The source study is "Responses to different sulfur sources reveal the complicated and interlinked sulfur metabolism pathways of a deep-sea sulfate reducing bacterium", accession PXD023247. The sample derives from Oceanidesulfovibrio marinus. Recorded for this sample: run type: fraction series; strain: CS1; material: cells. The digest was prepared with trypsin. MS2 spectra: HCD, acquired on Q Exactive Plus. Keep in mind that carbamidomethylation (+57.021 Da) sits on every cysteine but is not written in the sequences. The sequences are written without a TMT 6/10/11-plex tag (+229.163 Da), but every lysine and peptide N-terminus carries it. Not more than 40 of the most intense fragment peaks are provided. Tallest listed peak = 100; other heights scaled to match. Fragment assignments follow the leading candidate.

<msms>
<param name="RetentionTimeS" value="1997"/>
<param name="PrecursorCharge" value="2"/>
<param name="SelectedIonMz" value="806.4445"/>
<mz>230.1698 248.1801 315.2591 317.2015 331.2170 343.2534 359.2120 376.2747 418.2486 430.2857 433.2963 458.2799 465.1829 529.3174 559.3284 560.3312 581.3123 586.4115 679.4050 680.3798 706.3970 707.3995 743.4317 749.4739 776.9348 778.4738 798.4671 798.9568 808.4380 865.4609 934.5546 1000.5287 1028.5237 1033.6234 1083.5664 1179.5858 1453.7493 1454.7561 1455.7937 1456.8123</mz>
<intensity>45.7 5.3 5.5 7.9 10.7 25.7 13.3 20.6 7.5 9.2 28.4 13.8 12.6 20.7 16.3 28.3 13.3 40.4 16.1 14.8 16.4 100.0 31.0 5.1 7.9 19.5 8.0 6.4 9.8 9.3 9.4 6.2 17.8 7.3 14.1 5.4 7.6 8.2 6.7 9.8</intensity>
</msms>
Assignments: y(1) = 376.2747, y(2) = 433.2963, y(7) = 1083.5664, b(1) = 359.2120, b(2) = 458.2799, b(3) = 529.3174, b(8) = 1179.5858, a(1) = 331.2170, a(2) = 430.2857, tag ion = 230.1698
Proposed peptide: EVAPQYFDGK (confidence 0.99)
Mods: only the fixed ones; Monoisotopic mass: 1610.8710 Da; Source protein: Tripartite tricarboxylate transporter substrate binding protein (DQK91_02585, A0A6P1ZQS4); Taxon: Oceanidesulfovibrio marinus; Precursor neutral mass: 1610.874 Da; Peptide ends: one end was not made by the enzyme; Order not shown by the fragments: P4-D8